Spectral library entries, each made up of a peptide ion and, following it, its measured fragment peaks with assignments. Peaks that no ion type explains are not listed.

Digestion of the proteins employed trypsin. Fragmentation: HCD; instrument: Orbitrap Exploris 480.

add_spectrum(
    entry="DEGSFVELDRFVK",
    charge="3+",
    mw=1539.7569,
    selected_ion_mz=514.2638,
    ions={120.080: (62, "imm(F)"), 129.101: (22, "y1-H2O"), 130.085: (9, "y1-NH3"), 147.111: (15, "y1"), 197.127: (18, "y3++"), 207.110: (6, "int(SF-CO)"), 217.080: (32, "a2"), 229.153: (100, "y2-NH3"), 235.104: (6, "int(SF)"), 245.074: (11, "b2"), 503.282: (7, "y8++"), 648.848: (6, "y11++"), 649.346: (6, "y11++ isotope"), 664.372: (4, "y5"), 777.456: (5, "y6"), 906.497: (13, "y7"), 1005.559: (7, "y8")}
)
ID confidence: high

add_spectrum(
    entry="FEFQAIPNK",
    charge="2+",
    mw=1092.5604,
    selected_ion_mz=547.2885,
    ions={120.080: (100, "imm(F)"), 129.102: (90, "y1-H2O"), 130.086: (21, "y1-NH3"), 147.112: (28, "y1"), 249.123: (31, "a2"), 261.155: (10, "y2"), 277.117: (21, "b2"), 347.169: (10, "int(FQA)"), 358.207: (54, "y3"), 542.328: (6, "y5"), 653.358: (6, "y6-NH3"), 817.447: (6, "y7")}
)
ID confidence: very high

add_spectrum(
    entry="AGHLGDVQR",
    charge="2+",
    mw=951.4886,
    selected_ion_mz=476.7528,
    ions={110.071: (100, "imm(H)"), 129.066: (7, "b2"), 158.093: (5, "y1-NH3"), 167.093: (5, "int(GH-CO)"), 175.119: (31, "y1"), 195.088: (17, "int(GH)"), 223.155: (15, "int(HL-CO)"), 238.130: (7, "a3"), 248.114: (14, "b3-H2O"), 251.150: (14, "int(HL)"), 266.125: (70, "b3"), 286.147: (6, "y2-NH3"), 351.215: (6, "a4"), 379.209: (5, "b4"), 402.245: (29, "y3"), 412.721: (25, "y7++"), 423.198: (9, "int(HLGD)"), 441.230: (5, "y8++"), 574.293: (78, "y5"), 687.377: (68, "y6")}
)
ID confidence: very high

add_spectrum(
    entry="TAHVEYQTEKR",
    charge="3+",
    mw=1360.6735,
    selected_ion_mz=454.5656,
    ions={110.071: (79, "imm(H)"), 136.075: (100, "imm(Y)"), 145.097: (31, "a2"), 173.092: (13, "b2"), 175.119: (36, "y1"), 267.155: (7, "y4++"), 303.214: (26, "y2"), 310.150: (20, "b3"), 322.673: (7, "y5-NH3++"), 397.204: (23, "y9+++"), 409.219: (9, "b4"), 412.716: (7, "y6++"), 420.882: (7, "y10+++"), 432.255: (16, "y3"), 477.237: (7, "y7++"), 526.768: (7, "y8++"), 533.304: (40, "y4"), 538.262: (23, "b5"), 595.305: (8, "y9++"), 644.335: (15, "y5-NH3"), 661.361: (9, "y5"), 824.429: (10, "y6"), 953.473: (14, "y7")}
)
ID confidence: very high